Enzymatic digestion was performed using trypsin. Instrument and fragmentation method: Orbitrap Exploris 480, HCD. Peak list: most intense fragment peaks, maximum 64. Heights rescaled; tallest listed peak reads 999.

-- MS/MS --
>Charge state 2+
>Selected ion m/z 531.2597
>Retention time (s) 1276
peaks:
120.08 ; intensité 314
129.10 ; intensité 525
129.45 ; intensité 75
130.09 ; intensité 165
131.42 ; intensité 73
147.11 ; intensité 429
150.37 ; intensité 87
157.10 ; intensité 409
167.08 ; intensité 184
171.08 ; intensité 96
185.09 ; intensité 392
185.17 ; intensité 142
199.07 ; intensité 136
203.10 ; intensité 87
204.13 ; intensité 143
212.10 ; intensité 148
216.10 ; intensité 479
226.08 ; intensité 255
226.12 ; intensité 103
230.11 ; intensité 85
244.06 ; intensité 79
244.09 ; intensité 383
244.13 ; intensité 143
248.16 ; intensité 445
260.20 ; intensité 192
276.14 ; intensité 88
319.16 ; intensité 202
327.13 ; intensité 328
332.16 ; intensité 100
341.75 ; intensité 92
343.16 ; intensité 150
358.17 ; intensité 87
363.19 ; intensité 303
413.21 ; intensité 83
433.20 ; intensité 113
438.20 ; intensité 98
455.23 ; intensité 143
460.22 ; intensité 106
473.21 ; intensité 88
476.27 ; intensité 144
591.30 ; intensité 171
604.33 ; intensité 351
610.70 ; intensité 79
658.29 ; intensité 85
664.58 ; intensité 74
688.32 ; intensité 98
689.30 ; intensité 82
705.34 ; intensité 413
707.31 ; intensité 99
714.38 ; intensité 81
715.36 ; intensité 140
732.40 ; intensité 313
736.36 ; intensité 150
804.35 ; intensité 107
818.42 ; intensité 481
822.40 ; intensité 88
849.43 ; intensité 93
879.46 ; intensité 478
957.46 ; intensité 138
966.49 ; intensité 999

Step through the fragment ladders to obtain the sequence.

The precursor ion at m/z 531.2597 carries charge 2+, so its neutral mass is 1060.505 Da.

y series, read from the C-terminus, beginning at water plus a proton (19.018):
y1 147.11: +128.09 = K
y2 248.16: +101.05 = T
y3 363.19: +115.03 = D
y4 476.27: +113.08 = L/I
y5 591.30: +115.03 = D
y6 705.34: +114.04 = N
y7 818.42: +113.08 = L/I
From the final y ion to the whole peptide (MH+): 243.09 = a gap that fits D + Q, or E + N, or G + W (order open)

These singly charged ions give only part of the sequence: <gap 243.09>LNDLDTK. Mass does not tell L from I, so L stands for either.

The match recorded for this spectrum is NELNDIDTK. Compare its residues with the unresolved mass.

243.09 Da is NE, whose residues add up to 243.086.
The whole peptide comes to 1060.504 Da, against 1060.505 measured.

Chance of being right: 99%
Identified fragments: {"147.11": "y1 +K", "248.16": "y2 +T", "363.19": "y3 +D", "476.27": "y4 +I", "591.30": "y5 +D", "705.34": "y6 +N", "818.42": "y7 +L", "244.09": "b2 +NE", "129.10": "y1-H2O", "130.09": "y1-NH3", "688.32": "y6-NH3", "226.08": "b2-H2O", "216.10": "a2", "343.16": "int(LND)"}